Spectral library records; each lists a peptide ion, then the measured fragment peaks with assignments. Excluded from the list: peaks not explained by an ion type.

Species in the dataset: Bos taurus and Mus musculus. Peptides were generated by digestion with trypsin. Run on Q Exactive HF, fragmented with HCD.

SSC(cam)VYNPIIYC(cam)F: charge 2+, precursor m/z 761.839
(120.08, 325) = imm F | (133.04, 999) = imm C(cam) | (136.08, 785) = imm Y | (147.08, 102) = a(2)+ | (166.09, 235) = y(1)+ | (308.11, 402) = y(2)-H2O+ | (317.09, 190) = b(3)-H2O+ | (324.23, 417) = internal-PII | (325.19, 290) = internal-NPI | (326.12, 998) = y(2)+ |
(335.10, 241) = b(3)+ | (434.17, 179) = b(4)+ | (437.18, 178) = internal-IYC(cam) | (438.27, 119) = internal-NPII | (489.18, 167) = y(3)+ | (693.27, 119) = b(6)-H2O+ | (694.24, 115) = b(6)-NH3+ | (711.28, 191) = b(6)+ | (812.40, 121) = y(6)+
Match probability: 0.99

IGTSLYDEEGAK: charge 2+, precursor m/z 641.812
(129.10, 324) = y(1)-H2O+ | (130.09, 194) = y(1)-NH3+ | (136.08, 558) = imm Y | (143.12, 134) = a(2)+ | (147.11, 513) = y(1)+ | (171.11, 458) = b(2)+ | (201.12, 134) = y(2)-NH3+ | (275.17, 358) = y(3)+ | (341.18, 183) = b(4)-H2O+ | (359.20, 453) = b(4)+ |
(404.21, 274) = y(4)+ | (515.25, 95) = y(5)-H2O+ | (533.26, 298) = y(5)+ | (648.28, 495) = y(6)+ | (811.35, 999) = y(7)+ | (924.43, 477) = y(8)+ | (1011.46, 256) = y(9)+ | (1151.52, 160) = y(11)-H2O+ | (1169.54, 294) = y(11)+
Match probability: 0.99

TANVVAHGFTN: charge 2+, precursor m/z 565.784
(87.06, 354) = imm N | (110.07, 490) = imm H | (120.08, 479) = imm F | (133.06, 462) = y(1)+ | (145.10, 999) = a(2)+ | (155.08, 107) = b(2)-H2O+ | (173.09, 626) = b(2)+ | (216.10, 120) = y(2)-H2O+ | (217.08, 121) = y(2)-NH3+ | (234.11, 179) = y(2)+ |
(287.13, 276) = b(3)+ | (308.17, 172) = internal-VAH | (358.21, 90) = a(4)+ | (365.19, 67) = internal-VAHG | (386.20, 154) = b(4)+ | (558.24, 102) = y(5)-NH3+ | (575.25, 264) = y(5)+ | (646.29, 93) = y(6)+ | (745.36, 171) = y(7)+ | (844.43, 61) = y(8)+ |
(958.49, 67) = y(9)+
Match probability: 0.99